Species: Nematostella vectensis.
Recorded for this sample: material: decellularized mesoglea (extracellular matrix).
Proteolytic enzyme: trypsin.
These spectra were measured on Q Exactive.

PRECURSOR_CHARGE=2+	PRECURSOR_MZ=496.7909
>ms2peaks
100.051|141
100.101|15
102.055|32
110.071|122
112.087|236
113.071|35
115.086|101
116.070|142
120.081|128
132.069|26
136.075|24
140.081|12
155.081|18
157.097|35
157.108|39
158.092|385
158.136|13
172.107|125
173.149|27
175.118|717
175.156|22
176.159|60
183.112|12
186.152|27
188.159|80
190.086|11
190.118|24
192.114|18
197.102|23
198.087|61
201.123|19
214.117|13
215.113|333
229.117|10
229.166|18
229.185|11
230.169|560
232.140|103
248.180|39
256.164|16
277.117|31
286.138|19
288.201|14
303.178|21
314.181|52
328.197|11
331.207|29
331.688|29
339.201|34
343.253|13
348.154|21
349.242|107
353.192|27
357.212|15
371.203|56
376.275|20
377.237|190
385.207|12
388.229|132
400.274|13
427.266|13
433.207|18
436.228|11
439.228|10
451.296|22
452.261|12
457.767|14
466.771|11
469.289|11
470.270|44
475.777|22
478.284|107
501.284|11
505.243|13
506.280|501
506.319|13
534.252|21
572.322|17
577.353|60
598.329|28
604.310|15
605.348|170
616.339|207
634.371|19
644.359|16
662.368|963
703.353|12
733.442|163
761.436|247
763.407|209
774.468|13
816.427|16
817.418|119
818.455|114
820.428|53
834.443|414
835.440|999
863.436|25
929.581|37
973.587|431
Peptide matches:
- [TMT6plex]-FEVGVGR - 99%
Monoisotopic mass: 991.5654 Da
Precursor mass error: +1.9 ppm
Explained intensity: 59%
Backbone bonds with an ion: 6 of 6
Residues the ladder does not order: none
Explained peaks: {"E immonium": 102.055, "R-NH3 immonium": 112.087, "F immonium": 120.081, "internal VG": 157.097, "y1-H2O": 157.108, "y1-NH3": 158.092, "y1": 175.118, "internal EV-CO": 201.123, "internal GVG": 214.117, "y2-NH3": 215.113, "internal EV": 229.117, "intact tag": 230.169, "y2": 232.140, "internal VGV": 256.164, "internal EVG": 286.138, "y3-NH3": 314.181, "y3": 331.207, "a1": 349.242, "y4-NH3": 371.203, "b1": 377.237, "internal EVGV": 385.207, "y4": 388.229, "y5-NH3": 470.270, "a2": 478.284, "b2": 506.280, "a3": 577.353, "y6-H2O": 598.329, "b3": 605.348, "y6": 616.339, "a4": 634.371, "b4-H2O": 644.359, "b4": 662.368, "a5": 733.442, "b5": 761.436, "b6": 818.455}